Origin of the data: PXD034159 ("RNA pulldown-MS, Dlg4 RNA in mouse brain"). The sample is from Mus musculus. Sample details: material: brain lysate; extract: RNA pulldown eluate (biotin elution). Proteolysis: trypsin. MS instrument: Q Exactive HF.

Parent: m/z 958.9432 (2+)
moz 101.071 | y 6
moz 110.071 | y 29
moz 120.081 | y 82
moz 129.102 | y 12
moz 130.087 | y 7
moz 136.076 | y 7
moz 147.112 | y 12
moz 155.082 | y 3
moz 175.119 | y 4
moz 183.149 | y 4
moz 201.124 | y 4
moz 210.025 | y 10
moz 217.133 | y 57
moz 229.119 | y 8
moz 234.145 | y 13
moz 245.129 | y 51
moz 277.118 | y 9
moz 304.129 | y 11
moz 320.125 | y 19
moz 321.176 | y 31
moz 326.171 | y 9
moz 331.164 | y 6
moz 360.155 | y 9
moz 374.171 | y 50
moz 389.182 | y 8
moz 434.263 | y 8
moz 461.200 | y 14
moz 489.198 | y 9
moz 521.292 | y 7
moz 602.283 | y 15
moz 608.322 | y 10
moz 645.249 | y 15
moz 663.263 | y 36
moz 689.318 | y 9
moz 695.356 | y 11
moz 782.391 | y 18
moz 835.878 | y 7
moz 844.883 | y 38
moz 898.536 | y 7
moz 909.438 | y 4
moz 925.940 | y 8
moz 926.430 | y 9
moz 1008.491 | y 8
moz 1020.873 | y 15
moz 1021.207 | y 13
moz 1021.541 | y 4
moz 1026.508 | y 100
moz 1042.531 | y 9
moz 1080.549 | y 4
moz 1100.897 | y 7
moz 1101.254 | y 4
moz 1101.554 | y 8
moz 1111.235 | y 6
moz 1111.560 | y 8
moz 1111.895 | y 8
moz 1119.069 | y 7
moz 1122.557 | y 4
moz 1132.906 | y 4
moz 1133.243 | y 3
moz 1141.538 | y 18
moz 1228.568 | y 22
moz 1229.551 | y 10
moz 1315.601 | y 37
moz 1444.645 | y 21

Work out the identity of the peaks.
mz,ion
147.112,y1 +K
234.145,y2 +S
321.176,y3 +S
434.263,y4 +I
521.292,y5 +S
608.322,y6 +S
695.356,y7 +S
782.391,y8 +S
1026.508,y10 +PF
1141.538,y11 +D
1228.568,y12 +S
1315.601,y13 +S
1444.645,y14 +E
844.883,y16^2 +PF
229.119,b2 +LD
326.171,b3 +P
602.283,b5 +FE
689.318,b6 +S
129.102,y1-H2O
130.087,y1-NH3
1008.491,y10-H2O
835.878,y16-H2O^2
201.124,a2
217.133,int. PF-CO
245.129,int. PF
277.118,int. FE
360.155,int. DPF
374.171,int. PFE
461.200,int. PFES
489.198,int. DPFE
663.263,int. PFESSD
120.081,imm. F

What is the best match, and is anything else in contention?
LDPFESSDPFSSSSISSK - 0.99

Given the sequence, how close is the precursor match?
Theory gives m/z 958.9416; the error is then +1.6 ppm.

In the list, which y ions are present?
y1, y2, y3, y4, y5, y6, y7, y8, y10, y11, y12, y13, y14 and y16.

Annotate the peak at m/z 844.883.
It is y16^2 at m/z 844.883: the last 16 residues (PFESSDPFSSSSISSK), charge 2+.